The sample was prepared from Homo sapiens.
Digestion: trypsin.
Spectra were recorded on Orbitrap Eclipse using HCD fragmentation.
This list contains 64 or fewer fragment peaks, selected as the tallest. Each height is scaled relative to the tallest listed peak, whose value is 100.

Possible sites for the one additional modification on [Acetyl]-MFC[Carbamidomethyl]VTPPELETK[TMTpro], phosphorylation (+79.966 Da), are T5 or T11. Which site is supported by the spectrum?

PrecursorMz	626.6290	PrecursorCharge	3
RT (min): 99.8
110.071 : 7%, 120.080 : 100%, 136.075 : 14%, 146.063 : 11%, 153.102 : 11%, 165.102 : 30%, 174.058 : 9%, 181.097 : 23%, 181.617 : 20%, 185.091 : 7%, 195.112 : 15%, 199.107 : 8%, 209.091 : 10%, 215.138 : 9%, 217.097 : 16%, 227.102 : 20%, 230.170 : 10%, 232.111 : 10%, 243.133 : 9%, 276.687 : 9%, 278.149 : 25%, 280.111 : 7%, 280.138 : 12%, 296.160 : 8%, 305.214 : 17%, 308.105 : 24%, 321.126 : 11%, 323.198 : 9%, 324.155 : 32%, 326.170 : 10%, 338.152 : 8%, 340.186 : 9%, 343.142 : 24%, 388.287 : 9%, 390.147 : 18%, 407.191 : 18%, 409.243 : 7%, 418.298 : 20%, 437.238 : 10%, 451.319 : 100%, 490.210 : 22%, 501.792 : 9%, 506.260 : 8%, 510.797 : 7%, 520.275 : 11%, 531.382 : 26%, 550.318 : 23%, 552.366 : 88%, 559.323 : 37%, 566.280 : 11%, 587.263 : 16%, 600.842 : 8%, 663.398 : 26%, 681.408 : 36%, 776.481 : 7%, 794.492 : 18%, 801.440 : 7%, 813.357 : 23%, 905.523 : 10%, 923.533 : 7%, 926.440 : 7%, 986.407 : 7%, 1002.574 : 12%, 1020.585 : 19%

Result: site T5, [Acetyl]-MFC[Carbamidomethyl]VT[Phospho]PPELETK[TMTpro]. The site that agrees with y2 at 552.366, y7^2 at 559.323 and y3 at 681.408 is T5 and not T11.

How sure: 0.99
Assigned peaks: 120.080 = Imm-F, 146.063 = a1, 174.058 = b1, 195.112 = internal-PP, 199.107 = internal-PE-CO, 209.091 = internal-PE-H2O, 215.138 = internal-EL-CO, 227.102 = internal-PE, 243.133 = internal-EL, 276.687 = y2^2, 280.111 = internal-FC[Carbamidomethyl]-CO, 305.214 = cleaved tag, 308.105 = internal-FC[Carbamidomethyl], 321.126 = b2, 324.155 = internal-PPE, 340.186 = internal-PEL, 437.238 = internal-PPEL, 451.319 = y1, 501.792 = y6-H2O^2, 510.797 = y6^2, 550.318 = y7-H2O^2, 552.366 = y2, 559.323 = y7^2, 566.280 = internal-PPELE, 600.842 = y8-H3PO4^2, 663.398 = y3-H2O, 681.408 = y3, 776.481 = y4-H2O, 794.492 = y4, 905.523 = y5-H2O, 923.533 = y5, 986.407 = b8-H3PO4, 1002.574 = y6-H2O, 1020.585 = y6